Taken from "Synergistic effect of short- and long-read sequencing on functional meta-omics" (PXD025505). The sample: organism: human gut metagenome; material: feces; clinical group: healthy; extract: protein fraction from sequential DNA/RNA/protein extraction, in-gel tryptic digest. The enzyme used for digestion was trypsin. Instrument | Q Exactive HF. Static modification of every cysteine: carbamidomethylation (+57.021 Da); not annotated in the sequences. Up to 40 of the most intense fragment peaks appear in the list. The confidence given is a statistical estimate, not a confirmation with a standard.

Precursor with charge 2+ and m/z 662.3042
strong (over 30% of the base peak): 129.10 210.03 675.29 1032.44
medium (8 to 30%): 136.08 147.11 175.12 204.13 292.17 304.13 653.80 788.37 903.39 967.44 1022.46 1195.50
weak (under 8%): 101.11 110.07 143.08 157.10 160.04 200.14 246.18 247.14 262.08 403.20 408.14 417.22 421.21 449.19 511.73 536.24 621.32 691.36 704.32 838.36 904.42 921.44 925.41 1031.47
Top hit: KYEDLPENCR
Chance of being right: 99%
Runners-up: none in contention
Modified residues: only the fixed ones
Calculated monoisotopic mass: 1322.5925 Da
Error: +1.0 ppm
Cleavages seen: 7 of 9
Fragment annotation:
101.11  a1
136.08  imm(Y)
175.12  y1
292.17  b2
403.20  b3-H2O
408.14  int. YED
421.21  b3
449.19  y3
536.24  b4
653.80  prec-NH3(2+)
675.29  y5
788.37  y6
903.39  y7
1032.44  y8
1195.50  y9